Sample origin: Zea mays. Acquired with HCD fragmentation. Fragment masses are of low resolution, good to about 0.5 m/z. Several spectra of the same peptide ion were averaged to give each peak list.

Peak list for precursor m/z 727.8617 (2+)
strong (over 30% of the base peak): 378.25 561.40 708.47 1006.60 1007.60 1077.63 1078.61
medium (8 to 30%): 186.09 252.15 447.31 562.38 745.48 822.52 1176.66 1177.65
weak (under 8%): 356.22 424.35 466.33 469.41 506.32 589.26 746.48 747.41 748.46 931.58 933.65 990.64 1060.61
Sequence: DYVAGQIFDLADK
Confidence in the match: very strong
Formula: C66H99N15O22
Calculated monoisotopic mass: 1453.7089 Da
Bond coverage: 6 of 12
Residues the ladder does not order: D1-Y2, Q6-I7, D9-K13
Assignments: b3 at 378.25; y8-H2O++ at 466.33; b5 at 506.32; y5 at 561.40; y5 M+1 at 562.38; y6 at 708.47; b7 at 747.41; b7 M+1 at 748.46; y8-H2O at 931.58; y9 at 1006.60; y9 M+1 at 1007.60; y10-NH3 at 1060.61; y10 at 1077.63; y10 M+1 at 1078.61; y11 at 1176.66; y11 M+1 at 1177.65